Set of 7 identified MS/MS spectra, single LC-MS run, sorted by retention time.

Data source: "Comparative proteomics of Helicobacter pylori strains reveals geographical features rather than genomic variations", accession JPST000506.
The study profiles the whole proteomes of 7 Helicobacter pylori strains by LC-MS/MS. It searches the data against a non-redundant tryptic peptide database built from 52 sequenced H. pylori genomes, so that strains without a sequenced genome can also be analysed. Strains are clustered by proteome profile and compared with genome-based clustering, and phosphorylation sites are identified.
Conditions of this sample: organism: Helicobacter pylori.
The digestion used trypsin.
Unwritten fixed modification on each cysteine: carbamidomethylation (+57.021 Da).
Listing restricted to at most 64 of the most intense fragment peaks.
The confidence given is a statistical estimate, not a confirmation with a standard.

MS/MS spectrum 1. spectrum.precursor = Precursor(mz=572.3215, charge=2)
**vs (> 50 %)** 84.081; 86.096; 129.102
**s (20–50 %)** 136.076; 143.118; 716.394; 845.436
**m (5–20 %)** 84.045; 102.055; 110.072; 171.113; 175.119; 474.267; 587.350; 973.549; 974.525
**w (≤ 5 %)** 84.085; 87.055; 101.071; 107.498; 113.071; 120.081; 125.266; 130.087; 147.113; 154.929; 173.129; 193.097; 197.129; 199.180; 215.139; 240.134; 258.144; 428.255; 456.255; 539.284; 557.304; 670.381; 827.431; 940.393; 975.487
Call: GIKEELGLER (99%)
Elemental formula: C49H86N14O17; Monoisotopic mass: 1142.6295 Da; Protein match: Urease subunit beta (ureB, P69996); Organism: Helicobacter pylori
Peak assignments: 84.05 (imm. E-H2O), 84.08 (imm. K-NH3), 86.10 (imm. L/I), 102.06 (imm. E), 143.12 (a2), 171.11 (b2), 175.12 (y1), 240.13 (internal KE-H2O), 258.14 (internal KE), 428.26 (b4), 456.26 (y4-H2O), 474.27 (y4), 539.28 (b5-H2O), 587.35 (y5), 670.38 (b6), 716.39 (y6), 827.43 (y7-H2O), 845.44 (y7)

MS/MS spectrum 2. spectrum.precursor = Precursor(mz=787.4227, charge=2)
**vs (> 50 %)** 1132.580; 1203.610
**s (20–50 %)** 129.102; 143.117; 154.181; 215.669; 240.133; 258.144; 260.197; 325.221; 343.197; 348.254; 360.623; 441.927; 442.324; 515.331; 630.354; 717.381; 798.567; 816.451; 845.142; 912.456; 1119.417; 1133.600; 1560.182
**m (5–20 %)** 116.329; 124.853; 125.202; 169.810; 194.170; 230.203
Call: VGTIAGCVVSDGVIAR (90%)
Elemental formula: C66H116N20O22S; Monoisotopic mass: 1572.8294 Da; Protein match: Translation initiation factor IF-2 (infB, P55972); Organism: Helicobacter pylori
Peak assignments: 129.10 (a2), 240.13 (b3-H2O), 258.14 (b3), 343.20 (internal GTIA), 515.33 (y5), 630.35 (y6), 717.38 (y7), 816.45 (y8), 1132.58 (y11), 1203.61 (y12)

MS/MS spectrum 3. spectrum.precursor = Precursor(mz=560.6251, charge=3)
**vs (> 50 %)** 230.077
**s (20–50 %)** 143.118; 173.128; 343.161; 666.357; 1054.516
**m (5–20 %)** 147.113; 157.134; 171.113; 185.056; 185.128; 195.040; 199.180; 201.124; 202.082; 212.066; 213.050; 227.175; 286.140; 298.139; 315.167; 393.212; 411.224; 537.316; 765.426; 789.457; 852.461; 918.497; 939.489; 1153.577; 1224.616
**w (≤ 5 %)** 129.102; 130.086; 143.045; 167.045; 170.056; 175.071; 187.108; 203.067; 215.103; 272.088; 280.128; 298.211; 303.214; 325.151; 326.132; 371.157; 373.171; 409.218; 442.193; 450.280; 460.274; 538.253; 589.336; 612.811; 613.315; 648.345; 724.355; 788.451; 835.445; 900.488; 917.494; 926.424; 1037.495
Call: DNLIAVDSSVESFRK (99%)
Elemental formula: C72H118N20O26; Monoisotopic mass: 1678.8526 Da; Protein match: Cag pathogenicity island protein (cagA, Q8KZI5); Organism: Helicobacter pylori
Peak assignments: 129.10 (y1-H2O), 130.09 (y1-NH3), 143.12 (internal AV-CO), 147.11 (y1), 157.13 (internal IA-CO), 171.11 (internal AV), 175.07 (internal SS), 185.06 (internal DS-H2O), 185.13 (internal IA), 187.11 (internal SV), 199.18 (internal LI-CO), 202.08 (a2), 203.07 (internal DS), 212.07 (b2-H2O), 213.05 (b2-NH3), 215.10 (internal VD), 227.18 (internal LI), 230.08 (b2), 286.14 (internal AVD), 298.21 (internal LIA), 303.21 (y2), 315.17 (a3), 325.15 (b3-H2O), 326.13 (b3-NH3), 343.16 (b3), 373.17 (internal AVDS), 450.28 (y3), 537.32 (y4), 612.81 (y11++), 613.32 (y11++ isotope), 648.35 (y5-H2O), 666.36 (y5), 724.36 (b7-NH3), 765.43 (y6), 852.46 (y7), 939.49 (y8), 1037.50 (y9-NH3), 1054.52 (y9), 1153.58 (y10), 1224.62 (y11)

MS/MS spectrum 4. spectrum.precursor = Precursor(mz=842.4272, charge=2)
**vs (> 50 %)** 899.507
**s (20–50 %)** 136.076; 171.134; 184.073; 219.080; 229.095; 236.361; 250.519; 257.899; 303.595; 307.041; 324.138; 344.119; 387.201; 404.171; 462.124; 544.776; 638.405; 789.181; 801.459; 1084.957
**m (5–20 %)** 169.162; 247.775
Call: NNDQEAINFGIALHK (90%)
Elemental formula: C73H114N22O24; Monoisotopic mass: 1682.8376 Da
Peak assignments: 229.10 (b2), 344.12 (b3), 638.41 (y6), 899.51 (y8)

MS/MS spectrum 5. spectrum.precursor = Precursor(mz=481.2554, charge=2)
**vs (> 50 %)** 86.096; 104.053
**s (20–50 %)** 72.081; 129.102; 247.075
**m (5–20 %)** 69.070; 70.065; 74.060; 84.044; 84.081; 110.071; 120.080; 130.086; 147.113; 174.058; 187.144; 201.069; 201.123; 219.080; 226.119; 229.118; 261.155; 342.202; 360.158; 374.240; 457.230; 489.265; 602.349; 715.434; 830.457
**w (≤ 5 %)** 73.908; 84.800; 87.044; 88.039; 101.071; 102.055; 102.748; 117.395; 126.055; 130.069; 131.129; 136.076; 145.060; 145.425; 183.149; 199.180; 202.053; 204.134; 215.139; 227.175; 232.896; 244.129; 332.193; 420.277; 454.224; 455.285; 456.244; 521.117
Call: MDILDLNK (99%)
Elemental formula: C41H72N10O14S; Monoisotopic mass: 960.4950 Da
Peak assignments: 84.08 (imm. K-NH3), 86.10 (imm. L/I), 88.04 (imm. D), 104.05 (imm. M), 129.10 (y1-H2O), 130.09 (y1-NH3), 147.11 (y1), 199.18 (internal IL-CO), 201.12 (internal DI-CO), 219.08 (a2), 227.18 (internal IL), 229.12 (internal DI), 244.13 (y2-NH3), 247.08 (b2), 261.16 (y2), 342.20 (internal DIL), 360.16 (b3), 374.24 (y3), 455.29 (internal ILDL), 456.24 (internal LDLN), 457.23 (internal DILD), 489.27 (y4), 602.35 (y5), 715.43 (y6), 830.46 (y7)

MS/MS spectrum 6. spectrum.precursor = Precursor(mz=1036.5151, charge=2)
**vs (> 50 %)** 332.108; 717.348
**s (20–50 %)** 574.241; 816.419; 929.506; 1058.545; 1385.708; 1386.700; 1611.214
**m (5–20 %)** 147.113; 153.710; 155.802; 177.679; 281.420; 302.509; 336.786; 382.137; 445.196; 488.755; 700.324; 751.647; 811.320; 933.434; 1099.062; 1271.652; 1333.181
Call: TDDLELNNVEIVNQEAQK (99%)
Elemental formula: C86H142N24O35; Monoisotopic mass: 2071.0069 Da
Peak assignments: 147.11 (y1), 332.11 (b3), 445.20 (b4), 574.24 (b5), 700.32 (y6-NH3), 717.35 (y6), 816.42 (y7), 929.51 (y8), 1058.55 (y9), 1271.65 (y11), 1385.71 (y12), 1386.70 (y12 isotope)

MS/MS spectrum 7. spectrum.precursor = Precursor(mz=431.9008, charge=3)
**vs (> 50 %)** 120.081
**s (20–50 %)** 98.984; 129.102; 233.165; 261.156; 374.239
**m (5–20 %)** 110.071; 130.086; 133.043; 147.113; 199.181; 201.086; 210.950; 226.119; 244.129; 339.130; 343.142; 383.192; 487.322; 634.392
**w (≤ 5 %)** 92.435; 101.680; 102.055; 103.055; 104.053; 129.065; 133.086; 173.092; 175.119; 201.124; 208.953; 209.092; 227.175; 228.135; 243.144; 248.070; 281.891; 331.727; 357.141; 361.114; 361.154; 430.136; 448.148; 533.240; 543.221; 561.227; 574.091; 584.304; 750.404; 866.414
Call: AECSLVFIINK (99%)
Elemental formula: C58H96N14O17S; Monoisotopic mass: 1292.6799 Da; Protein match: Cytosol aminopeptidase (pepA, O25294); Organism: Helicobacter pylori
Peak assignments: 102.06 (imm. E), 120.08 (imm. F), 129.10 (y1-H2O), 130.09 (y1-NH3), 133.04 (imm. C(cam)), 147.11 (y1), 173.09 (a2), 199.18 (internal II-CO), 201.09 (b2), 201.12 (internal SL), 227.18 (internal II), 228.14 (internal IN), 243.14 (y2-H2O), 244.13 (y2-NH3), 248.07 (internal CS), 261.16 (y2), 343.14 (internal CSL-H2O), 361.11 (b3), 361.15 (internal CSL), 374.24 (y3), 430.14 (b4-H2O), 448.15 (b4), 487.32 (y4), 533.24 (a5), 543.22 (b5-H2O), 561.23 (b5), 634.39 (y5)